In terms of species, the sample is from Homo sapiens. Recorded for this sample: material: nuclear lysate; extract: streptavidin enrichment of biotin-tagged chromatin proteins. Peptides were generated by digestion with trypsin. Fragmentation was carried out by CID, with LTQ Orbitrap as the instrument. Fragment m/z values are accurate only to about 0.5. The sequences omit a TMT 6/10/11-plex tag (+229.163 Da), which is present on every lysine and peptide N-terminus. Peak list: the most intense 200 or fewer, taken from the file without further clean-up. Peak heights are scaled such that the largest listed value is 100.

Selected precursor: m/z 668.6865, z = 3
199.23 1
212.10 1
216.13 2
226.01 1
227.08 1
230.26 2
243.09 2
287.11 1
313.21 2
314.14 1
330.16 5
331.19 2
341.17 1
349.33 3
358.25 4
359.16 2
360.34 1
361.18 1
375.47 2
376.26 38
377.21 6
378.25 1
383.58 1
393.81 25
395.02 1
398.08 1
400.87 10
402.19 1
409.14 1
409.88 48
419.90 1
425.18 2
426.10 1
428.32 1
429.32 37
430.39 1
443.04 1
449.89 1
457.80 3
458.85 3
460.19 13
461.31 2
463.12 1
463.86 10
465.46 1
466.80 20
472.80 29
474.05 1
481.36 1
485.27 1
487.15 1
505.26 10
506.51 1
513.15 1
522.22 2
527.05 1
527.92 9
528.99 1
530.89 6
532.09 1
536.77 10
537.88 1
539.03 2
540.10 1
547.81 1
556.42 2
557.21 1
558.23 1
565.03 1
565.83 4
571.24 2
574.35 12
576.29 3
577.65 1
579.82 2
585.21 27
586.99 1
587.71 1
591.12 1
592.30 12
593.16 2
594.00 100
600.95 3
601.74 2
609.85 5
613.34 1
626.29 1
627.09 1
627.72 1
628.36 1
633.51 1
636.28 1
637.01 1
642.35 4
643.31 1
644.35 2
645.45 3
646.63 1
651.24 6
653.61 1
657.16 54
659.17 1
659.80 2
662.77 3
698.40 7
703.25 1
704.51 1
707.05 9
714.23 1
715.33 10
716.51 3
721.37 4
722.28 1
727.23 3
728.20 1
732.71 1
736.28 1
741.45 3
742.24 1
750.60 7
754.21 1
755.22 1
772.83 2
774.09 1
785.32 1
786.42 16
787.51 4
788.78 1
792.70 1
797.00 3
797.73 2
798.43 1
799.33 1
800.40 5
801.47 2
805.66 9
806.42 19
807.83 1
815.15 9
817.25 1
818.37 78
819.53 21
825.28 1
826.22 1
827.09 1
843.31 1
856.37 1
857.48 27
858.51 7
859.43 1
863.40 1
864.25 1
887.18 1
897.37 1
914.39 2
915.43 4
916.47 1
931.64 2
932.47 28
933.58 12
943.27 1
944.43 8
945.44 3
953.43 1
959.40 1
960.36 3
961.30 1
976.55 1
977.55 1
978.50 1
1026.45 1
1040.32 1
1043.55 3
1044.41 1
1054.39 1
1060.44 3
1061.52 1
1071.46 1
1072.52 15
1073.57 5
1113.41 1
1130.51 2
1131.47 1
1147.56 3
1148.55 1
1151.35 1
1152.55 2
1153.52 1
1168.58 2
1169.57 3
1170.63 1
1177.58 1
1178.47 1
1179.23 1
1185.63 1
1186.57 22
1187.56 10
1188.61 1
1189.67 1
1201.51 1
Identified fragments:
y1	376.26
y2	505.26
y3	592.30
y4	721.37
y5	818.37
y5++	409.88
y6	932.47
y6++	466.80
y7	1060.44
y7++	530.89
y8	1147.56
y9++	609.85
y10++	645.45
y13++	772.83
b2	460.19
b5	715.33
b6	786.42
b6++	393.81
b7	857.48
b7++	429.32
b8	944.43
b8++	472.80
b9	1072.52
b9++	536.77
b10	1186.57
b10++	594.00
b11++	642.35
b12++	707.05
b14++	815.15
y5-H2O	800.40
y6-NH3	915.43
b8-H2O++	463.86
b9-H2O++	527.92
b10-NH3	1169.57
y8++ or y3-H2O	574.35
y1 M+1	377.21
b2 M+1	461.31
y3 M+1	593.16
b5 M+1	716.51
y4 M+1	722.28
b6 M+1	787.51
y5-H2O M+1	801.47
y5 M+1	819.53
b7 M+1	858.51
y6-NH3 M+1	916.47
y6 M+1	933.58
b8 M+1	945.44
y7 M+1	1061.52
b9 M+1	1073.57
y8 M+1	1148.55
b10-NH3 M+1	1170.63
b10 M+1	1187.56
Sequences that fit: {"MVPSAAASQNPESEK": "99%"}
Formula: C79[13C]8H144N20[15N]2O29S | Monoisotopic mass: 2003.0399 Da | Precursor error: -1.1 ppm | Matched intensity: 70% | Protein: Serine protease FAM111A (FAM111A, Q96PZ2) | Residues: 272-286 | Species: Homo sapiens | Neutral mass: 2003.038 Da | Residues the ladder does not order: M1-V2, P3-A5